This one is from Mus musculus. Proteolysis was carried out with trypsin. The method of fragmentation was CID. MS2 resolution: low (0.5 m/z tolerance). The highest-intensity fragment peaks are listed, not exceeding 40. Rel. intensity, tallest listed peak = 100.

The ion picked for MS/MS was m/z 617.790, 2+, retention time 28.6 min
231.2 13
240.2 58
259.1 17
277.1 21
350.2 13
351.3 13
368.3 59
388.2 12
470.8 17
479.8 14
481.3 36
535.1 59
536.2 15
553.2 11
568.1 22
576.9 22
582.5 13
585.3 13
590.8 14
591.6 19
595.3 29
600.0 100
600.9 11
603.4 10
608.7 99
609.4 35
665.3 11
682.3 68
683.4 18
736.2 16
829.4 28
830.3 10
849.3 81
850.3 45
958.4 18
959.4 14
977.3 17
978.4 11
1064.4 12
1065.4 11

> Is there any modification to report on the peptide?
Yes. Modification entry: oxidation on M4 and a heavy SILAC label on K10.

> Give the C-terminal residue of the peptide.
It is lysine (K).

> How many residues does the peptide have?
A total of 10 residues.

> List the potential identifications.
EFEM(ox)SNLQSK(+6) (very strong)

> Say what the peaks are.
240.2: y(2)
259.1: b(2)-H2O
277.1: b(2)
350.2: y(3)-H2O
351.3: y(3)-NH3
368.3: y(3)
388.2: b(3)-H2O
470.8: y(8)-H2O^2+
479.8: y(8)^2+
481.3: y(4)
535.1: b(4)-H2O
536.2: b(4)-H2O isotope
553.2: b(4)
595.3: y(5)
608.7: prec-H2O^2+
665.3: y(6)-NH3
682.3: y(6)
683.4: y(6) isotope
736.2: b(6)-H2O
829.4: y(7)
830.3: y(7) isotope
849.3: b(7)-H2O
850.3: b(7)-H2O isotope
958.4: y(8)
959.4: y(8) isotope
977.3: b(8)-H2O
1064.4: b(9)-H2O

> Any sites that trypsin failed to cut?
Missed sites: 0.

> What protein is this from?
Myosin-2 (Myh2, G3UW82), residues 1091 to 1100 (not unique: other genes encoding it, 2).

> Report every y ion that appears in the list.
y2, y3, y4, y5, y6, y7 and y8.